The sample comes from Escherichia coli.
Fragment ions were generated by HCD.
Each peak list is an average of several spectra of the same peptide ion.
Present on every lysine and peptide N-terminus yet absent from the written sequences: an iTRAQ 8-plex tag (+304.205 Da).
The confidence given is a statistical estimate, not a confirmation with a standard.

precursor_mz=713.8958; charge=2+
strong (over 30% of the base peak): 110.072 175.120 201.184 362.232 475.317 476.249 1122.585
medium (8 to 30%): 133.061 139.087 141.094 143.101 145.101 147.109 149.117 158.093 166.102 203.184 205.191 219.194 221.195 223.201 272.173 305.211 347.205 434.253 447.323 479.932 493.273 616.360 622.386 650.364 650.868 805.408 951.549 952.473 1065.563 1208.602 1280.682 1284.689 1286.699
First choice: GLFLTDETAR (0.99)
PTMs: only the fixed ones; Theoretical neutral mass: 1425.7770 Da; Matched intensity: 38%; Bonds covered: 6 of 9; Source protein: Glyceraldehyde-3-phosphate dehydrogenase A (gapA, P0A9B2); Residues: 98-107; Protein's organism: Escherichia coli; Residues whose order the peaks leave open: L4-D6, T8-A9
Annotated peaks:
y(1): 175.12
y(3): 347.21
y(4): 476.25
y(7): 805.41
y(8): 952.47
y(9): 1065.56
b(1): 362.23
b(2): 475.32
b(3): 622.39
b(6): 951.55
y(1)-NH3: 158.09
a(2): 447.32
cleaved tag: 305.21